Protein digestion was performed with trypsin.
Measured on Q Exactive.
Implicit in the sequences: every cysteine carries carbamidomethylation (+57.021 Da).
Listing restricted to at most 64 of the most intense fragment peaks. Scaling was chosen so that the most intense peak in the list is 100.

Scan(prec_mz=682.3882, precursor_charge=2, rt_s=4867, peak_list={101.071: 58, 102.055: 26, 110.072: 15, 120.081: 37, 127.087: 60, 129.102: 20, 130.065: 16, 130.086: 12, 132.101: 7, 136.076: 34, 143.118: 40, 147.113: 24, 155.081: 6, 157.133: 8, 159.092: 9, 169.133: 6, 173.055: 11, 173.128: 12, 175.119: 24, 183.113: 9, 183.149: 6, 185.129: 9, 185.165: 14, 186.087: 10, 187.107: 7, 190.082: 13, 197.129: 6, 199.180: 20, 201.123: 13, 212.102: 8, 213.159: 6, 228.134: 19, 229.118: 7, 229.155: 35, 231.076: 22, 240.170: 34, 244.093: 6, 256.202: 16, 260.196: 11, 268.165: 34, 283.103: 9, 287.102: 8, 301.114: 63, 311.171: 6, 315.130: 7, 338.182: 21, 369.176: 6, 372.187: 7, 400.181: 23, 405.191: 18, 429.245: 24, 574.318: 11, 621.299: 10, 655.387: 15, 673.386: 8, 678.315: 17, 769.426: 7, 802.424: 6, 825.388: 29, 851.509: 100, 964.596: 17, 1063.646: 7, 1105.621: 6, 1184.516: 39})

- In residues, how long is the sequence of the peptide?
  Peptide length = 13 residues.

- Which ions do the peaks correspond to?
  101.071 -> imm(Q), 173.055 -> b2, 175.119 -> y1, 283.103 -> b3-H2O, 301.114 -> b3, 311.171 -> int(VPN), 372.187 -> a4, 400.181 -> b4, 655.387 -> y6, 673.386 -> parent-H2O^2, 851.509 -> y8, 964.596 -> y9

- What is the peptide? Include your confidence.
  1) DGQVLPVPNVVAR - 99%

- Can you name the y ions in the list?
  y1, y6, y8 and y9.

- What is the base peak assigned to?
  m/z 851.509 corresponds to y8, i.e. the last 8 residues (PVPNVVAR), charge 1+.